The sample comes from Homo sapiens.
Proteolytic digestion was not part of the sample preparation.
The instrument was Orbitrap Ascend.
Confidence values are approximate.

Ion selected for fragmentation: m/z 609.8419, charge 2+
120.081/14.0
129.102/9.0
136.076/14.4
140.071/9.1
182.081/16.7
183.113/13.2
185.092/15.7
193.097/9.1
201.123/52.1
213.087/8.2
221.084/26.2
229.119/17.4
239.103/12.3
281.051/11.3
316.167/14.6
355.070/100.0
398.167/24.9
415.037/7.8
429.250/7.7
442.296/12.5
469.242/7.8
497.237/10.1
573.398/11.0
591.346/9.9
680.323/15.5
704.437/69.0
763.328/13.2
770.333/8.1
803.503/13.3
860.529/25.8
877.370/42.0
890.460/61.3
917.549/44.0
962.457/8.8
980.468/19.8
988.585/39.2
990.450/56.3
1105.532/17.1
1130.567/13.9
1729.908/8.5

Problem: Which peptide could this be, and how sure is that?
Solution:
1) ETAGGVMTVLIK: 99%

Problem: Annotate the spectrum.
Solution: y5 573.40, y6 +M 704.44, y7 +V 803.50, y8 +G 860.53, y9 +G 917.55, y10 +A 988.59, y1-H2O 129.10, b2-H2O 213.09, b5-H2O 398.17, b6-H2O 497.24

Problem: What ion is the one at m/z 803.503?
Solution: Peak at m/z 803.503, assigned y7: the last 7 residues (VMTVLIK), charge 1+.

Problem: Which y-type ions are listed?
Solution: y5, y6, y7, y8, y9 and y10.

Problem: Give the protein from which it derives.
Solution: Heat shock cognate 71 kDa protein (HSPA8, P11142), residues 404 to 415.